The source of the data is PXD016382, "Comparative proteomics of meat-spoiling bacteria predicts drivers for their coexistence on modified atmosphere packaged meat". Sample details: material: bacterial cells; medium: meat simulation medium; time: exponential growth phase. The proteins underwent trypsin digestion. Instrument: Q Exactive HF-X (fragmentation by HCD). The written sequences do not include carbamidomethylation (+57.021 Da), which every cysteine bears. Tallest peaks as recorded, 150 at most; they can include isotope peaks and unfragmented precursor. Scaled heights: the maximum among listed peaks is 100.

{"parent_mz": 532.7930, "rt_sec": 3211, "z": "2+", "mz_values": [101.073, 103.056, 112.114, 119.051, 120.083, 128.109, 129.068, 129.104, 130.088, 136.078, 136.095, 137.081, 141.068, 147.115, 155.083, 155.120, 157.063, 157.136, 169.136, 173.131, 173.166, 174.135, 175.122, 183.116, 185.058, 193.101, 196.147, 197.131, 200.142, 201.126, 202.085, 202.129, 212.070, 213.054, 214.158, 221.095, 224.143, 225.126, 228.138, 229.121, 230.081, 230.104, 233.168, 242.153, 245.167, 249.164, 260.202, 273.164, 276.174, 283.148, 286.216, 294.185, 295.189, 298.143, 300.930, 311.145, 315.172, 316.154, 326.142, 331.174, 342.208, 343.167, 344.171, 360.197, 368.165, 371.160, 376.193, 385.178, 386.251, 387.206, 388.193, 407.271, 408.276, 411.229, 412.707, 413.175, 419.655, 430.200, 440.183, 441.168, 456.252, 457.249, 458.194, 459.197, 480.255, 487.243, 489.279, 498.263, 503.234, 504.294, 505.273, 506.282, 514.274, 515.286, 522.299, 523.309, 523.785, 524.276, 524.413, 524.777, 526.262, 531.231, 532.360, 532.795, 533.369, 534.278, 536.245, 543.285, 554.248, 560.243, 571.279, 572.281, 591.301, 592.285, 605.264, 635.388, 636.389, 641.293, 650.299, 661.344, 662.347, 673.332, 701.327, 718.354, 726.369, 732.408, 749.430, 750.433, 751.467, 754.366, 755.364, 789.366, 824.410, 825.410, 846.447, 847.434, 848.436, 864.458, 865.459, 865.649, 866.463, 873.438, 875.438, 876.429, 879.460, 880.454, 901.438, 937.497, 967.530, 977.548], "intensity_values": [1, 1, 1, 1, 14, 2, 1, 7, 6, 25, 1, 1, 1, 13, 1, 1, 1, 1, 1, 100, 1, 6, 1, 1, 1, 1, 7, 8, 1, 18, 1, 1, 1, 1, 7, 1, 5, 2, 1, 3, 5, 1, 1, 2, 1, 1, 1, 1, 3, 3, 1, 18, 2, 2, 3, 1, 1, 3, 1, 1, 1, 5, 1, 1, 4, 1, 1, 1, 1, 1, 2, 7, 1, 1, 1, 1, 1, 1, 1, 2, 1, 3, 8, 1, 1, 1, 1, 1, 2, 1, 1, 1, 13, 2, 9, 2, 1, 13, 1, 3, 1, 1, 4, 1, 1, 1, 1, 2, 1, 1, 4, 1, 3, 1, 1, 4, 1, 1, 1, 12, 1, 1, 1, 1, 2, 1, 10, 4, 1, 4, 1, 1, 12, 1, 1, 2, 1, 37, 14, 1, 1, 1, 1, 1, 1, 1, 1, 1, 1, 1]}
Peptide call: SLDNIDLFK - 99%
Monoisotopic mass: 1063.5550 Da | Precursor mass error: +15.5 ppm | From protein: Cell shape-determining protein MreB (mreB, A0A1D2KDI7) | Protein's organism: Brochothrix thermosphacta | Neutral mass: 1063.571 Da | Residues whose order the peaks leave open: none
Peak identities: 147.12 y1 | 294.19 y2 | 407.27 y3 | 522.30 y4 | 635.39 y5 | 749.43 y6 | 864.46 y7 | 977.55 y8 | 489.28 y8^2+ | 201.13 b2 | 316.15 b3 | 430.20 b4 | 543.29 b5 | 129.10 y1-H2O | 130.09 y1-NH3 | 276.17 y2-H2O | 504.29 y4-H2O | 505.27 y4-NH3 | 732.41 y6-NH3 | 846.45 y7-H2O | 847.43 y7-NH3 | 183.12 b2-H2O | 298.14 b3-H2O | 413.18 b4-NH3 | 526.26 b5-NH3 | 641.29 b6-NH3 | 754.37 b7-NH3 | 901.44 b8-NH3 | 173.13 a2 | 515.29 a5 | 523.79 parent-H2O^2+ | 524.28 parent-NH3^2+ | 532.80 parent^2+ | 200.14 int NI-CO | 202.09 int DN-CO | 228.14 int NI | 229.12 int LD | 230.08 int DN | 342.21 int IDL | 343.17 int LDN | 376.19 int DLF | 456.25 int LDNI | 458.19 int DNID | 120.08 F immonium | 174.14 a2 isotope | 202.13 b2 isotope | 295.19 y2 isotope | 344.17 int LDN isotope | 408.28 y3 isotope | 459.20 int DNID isotope | 524.78 parent-NH3^2+ isotope | 636.39 y5 isotope | 750.43 y6 isotope | 755.36 b7-NH3 isotope | 848.44 y7-NH3 isotope | 865.46 y7 isotope | 866.46 y7 2nd isotope
Further peaks fit a co-eluting peptide: QLYFGYFK/2 at m/z 533.28, with 242.15 b2 | 457.25 y3 | 514.27 y4 | 661.34 y5 | 824.41 y6 | 937.50 y7